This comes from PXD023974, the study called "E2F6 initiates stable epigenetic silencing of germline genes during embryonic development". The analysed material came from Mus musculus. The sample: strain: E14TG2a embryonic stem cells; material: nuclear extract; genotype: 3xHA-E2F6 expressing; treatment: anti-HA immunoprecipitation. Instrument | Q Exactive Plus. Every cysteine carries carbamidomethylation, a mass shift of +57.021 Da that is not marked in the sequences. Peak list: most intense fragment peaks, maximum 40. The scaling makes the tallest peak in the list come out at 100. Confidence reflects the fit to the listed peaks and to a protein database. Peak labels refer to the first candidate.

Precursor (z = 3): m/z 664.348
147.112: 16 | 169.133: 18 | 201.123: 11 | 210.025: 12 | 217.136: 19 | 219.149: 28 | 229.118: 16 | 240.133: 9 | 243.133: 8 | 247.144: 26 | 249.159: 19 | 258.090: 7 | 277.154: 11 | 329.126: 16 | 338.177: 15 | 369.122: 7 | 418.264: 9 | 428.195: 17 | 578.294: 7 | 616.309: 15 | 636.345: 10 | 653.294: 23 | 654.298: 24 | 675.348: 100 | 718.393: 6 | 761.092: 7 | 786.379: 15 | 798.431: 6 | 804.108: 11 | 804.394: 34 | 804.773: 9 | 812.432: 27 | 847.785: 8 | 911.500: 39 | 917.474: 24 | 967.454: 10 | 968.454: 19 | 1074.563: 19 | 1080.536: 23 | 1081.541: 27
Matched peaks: 147.112 is y(1) +K | 418.264 is y(4) +AVT | 578.294 is y(5) +C | 675.348 is y(6) +P | 338.177 is y(6)++ | 804.394 is y(7) +E | 917.474 is y(8) +L | 1080.536 is y(9) +Y | 229.118 is b(2) +LD | 616.309 is b(6) | 812.432 is b(8) +PV | 911.500 is b(9) +V | 1074.563 is b(10) +Y | 786.379 is y(7)-H2O | 201.123 is a(2) | 243.133 is internal-LE | 249.159 is internal-YL-CO | 258.090 is internal-PC | 277.154 is internal-YL | 329.126 is internal-PCA | 428.195 is internal-PCAV | 1081.541 is y(9) iso1
Rank 1: LDAGKMPVVYLEPCAVTK - 0.99
Formula: C89H147N21O26S2 | Intensity explained: 65% | Backbone bonds with an ion: 10 of 17 | Source protein: MAX gene-associated protein (Mga, A2AWL7) | Protein positions: 459-476 | Species: Mus musculus | Precursor neutral mass: 1990.022 Da | Order taken from the database: L1-D2, A3-M6, P7-V8, A15-T17